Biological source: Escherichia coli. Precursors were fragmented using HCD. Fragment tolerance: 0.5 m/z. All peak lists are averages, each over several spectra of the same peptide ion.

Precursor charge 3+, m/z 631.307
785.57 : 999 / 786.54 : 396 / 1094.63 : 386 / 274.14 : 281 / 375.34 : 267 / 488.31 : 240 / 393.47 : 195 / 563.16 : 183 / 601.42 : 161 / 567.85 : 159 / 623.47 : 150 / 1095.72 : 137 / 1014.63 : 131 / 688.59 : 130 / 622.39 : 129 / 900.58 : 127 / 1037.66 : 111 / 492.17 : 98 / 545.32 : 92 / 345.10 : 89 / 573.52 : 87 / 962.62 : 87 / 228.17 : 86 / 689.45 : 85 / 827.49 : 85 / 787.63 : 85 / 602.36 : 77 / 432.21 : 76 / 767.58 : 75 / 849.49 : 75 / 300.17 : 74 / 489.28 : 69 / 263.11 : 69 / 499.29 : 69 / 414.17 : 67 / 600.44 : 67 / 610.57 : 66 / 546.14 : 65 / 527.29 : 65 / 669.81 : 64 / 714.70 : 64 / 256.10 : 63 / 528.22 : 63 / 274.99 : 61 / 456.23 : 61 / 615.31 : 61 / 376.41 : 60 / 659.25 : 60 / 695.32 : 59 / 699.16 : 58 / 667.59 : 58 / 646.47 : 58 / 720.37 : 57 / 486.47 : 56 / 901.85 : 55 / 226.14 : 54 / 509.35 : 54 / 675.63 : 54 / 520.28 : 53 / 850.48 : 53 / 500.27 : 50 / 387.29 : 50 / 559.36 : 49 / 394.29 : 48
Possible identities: {"SADASLADM[Oxidation]NDPSLITVR": 0.99}
Mods: oxidation on M9 | Formula: C77H130N22O31S | Backbone bonds with an ion: 11 of 17 | Order not shown by the fragments: S1-D3, A7-M9, T16-R18
Matched peaks: 256.10 b3-H2O, 274.14 b3, 345.10 b4, 375.34 y3, 376.41 y3 iso1, 393.47 y7^2, 414.17 b5-H2O, 432.21 b5, 488.31 y4, 489.28 y4 iso1, 527.29 b6-H2O, 545.32 b6, 601.42 y5, 602.36 y5 iso1, 646.47 b13^2, 688.59 y6, 767.58 y7-H2O, 785.57 y7, 786.54 y7 iso1, 900.58 y8, 1014.63 y9